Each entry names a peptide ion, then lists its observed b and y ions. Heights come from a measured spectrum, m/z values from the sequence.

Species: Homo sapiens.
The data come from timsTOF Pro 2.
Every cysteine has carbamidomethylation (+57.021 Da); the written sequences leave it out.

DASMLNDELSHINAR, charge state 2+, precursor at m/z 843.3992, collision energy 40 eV
• 518.228  100 [b5]
• 697.374  80 [y6]
• 810.458  75 [y7]
• 274.103  72 [b3]
• 1054.528  37 [y9]

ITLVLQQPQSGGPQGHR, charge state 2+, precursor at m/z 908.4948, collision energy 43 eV
• 427.292  100 [b4]
• 795.386  87 [y8]
• 540.376  72 [b5]
• 1276.614  67 [y12]
• 1389.698  65 [y13]
• 1020.497  63 [y10]
• 651.332  56 [y6]
• 668.434  54 [b6]
• 708.354  52 [y7]
• 796.493  41 [b7]
• 1148.556  38 [y11]

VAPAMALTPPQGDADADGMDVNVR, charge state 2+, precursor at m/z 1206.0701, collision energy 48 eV
• 388.230  100 [y3]
• 541.280  67 [b6]
• 852.465  61 [b9]
• 470.243  54 [b5]
• 654.364  50 [b7]
• 755.412  40 [b8]
• 1656.728  31 [y16]

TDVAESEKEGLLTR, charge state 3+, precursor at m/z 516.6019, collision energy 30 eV
• 666.362  100 [y12++]
• 688.399  78 [y6]
• 581.309  61 [y10++]
• 516.788  57 [y9++]
• 408.751  48 [y7++]
• 616.828  46 [y11++]
• 559.356  44 [y5]
• 816.494  39 [y7]
• 217.082  36 [b2]
• 389.251  36 [y3]
• 276.167  32 [y2]
• 316.150  31 [b3]
• 1161.611  31 [y10]
• 502.335  29 [y4]
• 473.272  29 [y8++]
• 516.230  28 [b5]
• 723.875  28 [y13++]
• 603.262  21 [b6]
• 1032.568  19 [y9]
• 945.536  9 [y8]

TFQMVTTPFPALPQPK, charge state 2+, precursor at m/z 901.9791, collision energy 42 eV
• 607.291  100 [b5]
• 377.182  96 [b3]
• 469.277  56 [y4]
• 582.361  55 [y5]
• 244.166  52 [y2]
• 508.222  49 [b4]
• 994.572  41 [y9]
• 653.398  35 [y6]
• 750.451  32 [y7]
• 809.386  27 [b7]
• 1095.620  24 [y10]
• 1196.667  8 [y11]
• 1295.736  5 [y12]

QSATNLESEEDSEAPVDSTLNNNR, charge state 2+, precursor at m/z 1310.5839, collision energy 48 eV
• 517.248  100 [y4]
• 615.310  99 [b6]
• 1420.571  83 [b13]
• 744.352  62 [b7]
• 731.379  52 [y6]
• 818.411  50 [y7]
• 630.332  41 [y5]
• 1129.560  30 [y10]
• 1660.741  30 [y15]
• 933.438  9 [y8]

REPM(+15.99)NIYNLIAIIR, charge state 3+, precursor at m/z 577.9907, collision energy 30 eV
• 644.282  100 [b5]
• 757.366  71 [b6]
• 406.771  64 [y7++]
• 812.535  63 [y7]
• 472.324  57 [y4]
• 517.740  49 [b8++]
• 349.750  45 [y6++]
• 379.187  35 [b6++]
• 574.282  35 [b9++]
• 585.408  33 [y5]
• 401.287  31 [y3]
• 698.492  31 [y6]
• 530.239  30 [b4]
• 1034.472  29 [b8]
• 975.599  28 [y8]
• 920.429  23 [b7]
• 666.342  19 [b11++]
• 1147.556  16 [b9]

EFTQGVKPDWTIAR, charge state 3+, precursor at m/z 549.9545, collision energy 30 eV
• 858.447  100 [y7]
• 686.373  87 [y12++]
• 571.819  77 [y10++]
• 646.367  62 [y5]
• 493.775  58 [y8++]
• 277.118  55 [b2]
• 701.854  49 [b12++]
• 635.849  42 [y11++]
• 460.288  42 [y4]
• 761.394  35 [y6]
• 986.542  30 [y8]
• 359.240  25 [y3]
• 737.372  12 [b13++]
• 645.312  3 [b11++]

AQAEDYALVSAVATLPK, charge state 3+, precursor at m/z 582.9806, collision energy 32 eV
• 529.334  100 [y5]
• 244.166  74 [y2]
• 862.394  68 [b8]
• 458.297  58 [y4]
• 749.310  56 [b7]
• 678.273  48 [b6]
• 786.472  44 [y8]
• 885.540  38 [y9]
• 515.210  28 [b5]
• 628.403  27 [y6]
• 699.440  18 [y7]
• 998.624  18 [y10]

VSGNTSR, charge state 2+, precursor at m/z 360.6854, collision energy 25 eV
• 534.263  100 [y5]
• 621.295  90 [y6]
• 459.220  29 [b5]
• 363.199  20 [y3]
• 477.242  15 [y4]

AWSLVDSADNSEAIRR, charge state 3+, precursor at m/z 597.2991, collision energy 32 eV
• 766.887  100 [y14++]
• 617.295  39 [y11++]
• 559.781  37 [y10++]
• 723.371  36 [y13++]
• 666.829  29 [y12++]
• 516.265  28 [y9++]
• 322.696  27 [y5++]
• 423.233  20 [y7++]
• 480.746  20 [y8++]
• 345.156  20 [b3]
• 258.124  19 [b2]
• 1233.582  18 [y11]
• 672.335  17 [b6]
• 458.240  17 [b4]
• 644.384  16 [y5]
• 515.341  14 [y4]
• 557.308  13 [b5]
• 1031.523  12 [y9]
• 1118.555  10 [y10]
• 759.367  10 [b7]
• 859.926  10 [y15++]
• 960.486  8 [y8]
• 845.459  8 [y7]
• 444.304  8 [y3]

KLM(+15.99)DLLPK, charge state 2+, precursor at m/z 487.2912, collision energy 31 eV
• 244.166  100 [y2]
• 617.333  87 [b5]
• 504.249  77 [b4]
• 730.417  62 [b6]
• 470.334  45 [y4]
• 845.480  42 [y7]
• 732.396  26 [y6]
• 389.222  24 [b3]
• 585.361  22 [y5]

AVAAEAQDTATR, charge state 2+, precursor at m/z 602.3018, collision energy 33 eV
• 442.230  100 [b5]
• 448.251  72 [y4]
• 641.325  70 [b7]
• 563.278  63 [y5]
• 762.374  63 [y7]
• 962.454  57 [y9]
• 691.337  21 [y6]